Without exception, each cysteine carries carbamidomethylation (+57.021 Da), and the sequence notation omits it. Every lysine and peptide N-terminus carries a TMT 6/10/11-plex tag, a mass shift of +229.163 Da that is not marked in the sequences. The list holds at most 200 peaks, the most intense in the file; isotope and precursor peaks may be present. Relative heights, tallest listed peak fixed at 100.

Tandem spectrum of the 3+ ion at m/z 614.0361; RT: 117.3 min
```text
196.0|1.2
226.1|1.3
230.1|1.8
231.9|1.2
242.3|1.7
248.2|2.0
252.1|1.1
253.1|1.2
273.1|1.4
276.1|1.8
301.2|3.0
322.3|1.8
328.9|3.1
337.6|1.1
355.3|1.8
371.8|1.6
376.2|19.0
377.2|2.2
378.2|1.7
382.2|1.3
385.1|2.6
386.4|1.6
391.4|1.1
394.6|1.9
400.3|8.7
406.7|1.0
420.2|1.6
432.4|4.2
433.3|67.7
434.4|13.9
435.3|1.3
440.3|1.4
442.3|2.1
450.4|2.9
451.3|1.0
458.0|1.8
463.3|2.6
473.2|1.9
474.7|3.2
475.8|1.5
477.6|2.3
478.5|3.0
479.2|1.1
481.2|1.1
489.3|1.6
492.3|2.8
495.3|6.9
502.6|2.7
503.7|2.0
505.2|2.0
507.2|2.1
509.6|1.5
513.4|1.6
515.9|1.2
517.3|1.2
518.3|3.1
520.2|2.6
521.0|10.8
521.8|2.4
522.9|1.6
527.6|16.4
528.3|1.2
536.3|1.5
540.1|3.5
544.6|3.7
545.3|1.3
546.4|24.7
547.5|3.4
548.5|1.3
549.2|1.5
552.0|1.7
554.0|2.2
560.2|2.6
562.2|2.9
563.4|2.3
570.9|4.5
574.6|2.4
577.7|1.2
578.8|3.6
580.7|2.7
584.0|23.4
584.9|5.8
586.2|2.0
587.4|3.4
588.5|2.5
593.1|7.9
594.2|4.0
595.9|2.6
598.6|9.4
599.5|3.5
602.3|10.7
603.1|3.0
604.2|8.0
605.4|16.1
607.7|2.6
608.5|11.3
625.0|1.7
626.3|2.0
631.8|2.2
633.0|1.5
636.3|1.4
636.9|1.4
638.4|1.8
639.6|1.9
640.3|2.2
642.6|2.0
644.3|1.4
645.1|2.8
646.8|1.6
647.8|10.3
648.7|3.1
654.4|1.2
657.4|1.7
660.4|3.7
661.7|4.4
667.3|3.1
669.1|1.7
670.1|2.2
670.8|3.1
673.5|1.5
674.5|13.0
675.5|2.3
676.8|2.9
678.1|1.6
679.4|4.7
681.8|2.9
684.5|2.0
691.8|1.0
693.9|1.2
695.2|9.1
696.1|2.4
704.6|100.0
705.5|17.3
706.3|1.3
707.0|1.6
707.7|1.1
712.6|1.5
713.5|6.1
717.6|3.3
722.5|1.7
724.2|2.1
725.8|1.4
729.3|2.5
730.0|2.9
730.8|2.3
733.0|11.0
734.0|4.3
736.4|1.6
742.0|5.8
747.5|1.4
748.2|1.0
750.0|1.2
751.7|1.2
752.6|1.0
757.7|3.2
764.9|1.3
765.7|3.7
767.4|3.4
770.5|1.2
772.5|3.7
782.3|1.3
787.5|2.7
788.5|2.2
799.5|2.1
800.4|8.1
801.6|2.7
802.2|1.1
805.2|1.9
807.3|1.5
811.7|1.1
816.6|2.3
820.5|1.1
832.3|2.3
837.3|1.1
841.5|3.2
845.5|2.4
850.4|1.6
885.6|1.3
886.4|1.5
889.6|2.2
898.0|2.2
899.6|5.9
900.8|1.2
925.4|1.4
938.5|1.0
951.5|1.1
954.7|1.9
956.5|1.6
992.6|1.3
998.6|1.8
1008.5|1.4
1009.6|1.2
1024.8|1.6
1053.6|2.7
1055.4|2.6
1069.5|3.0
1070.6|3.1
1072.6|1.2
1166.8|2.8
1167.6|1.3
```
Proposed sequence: AVPSESPGVLQLGK, very strong
Intensity explained: 43%
From protein: Golgin-45 (BLZF1, Q9H2G9)
Position in protein: 54-67
Species: Homo sapiens
Neutral mass: 1839.086 Da
Explained peaks:
mz,ion
704.6,b12^2+
433.3,y2
546.4,y3
584.0,b10^2+
376.2,y1
527.6,b9^2+
434.4,y2 isotope
674.5,y4
733.0,b13^2+
521.0,y8^2+
647.8,b11^2+
400.3,b2
800.4,b6
547.5,y3 isotope
301.2,b1
1166.8,b10
1053.6,b9
801.6,b6 isotope
787.5,y5
675.5,y4 isotope
377.2,y1 isotope
1167.6,b10 isotope

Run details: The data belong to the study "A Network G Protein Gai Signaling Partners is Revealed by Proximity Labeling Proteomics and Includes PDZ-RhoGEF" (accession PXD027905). Sample from Homo sapiens. The protein sample was treated with trypsin for digestion. The peptide ions were fragmented by CID; the mass spectrometer was Orbitrap Fusion. Fragment masses are of low resolution, good to about 0.5 m/z.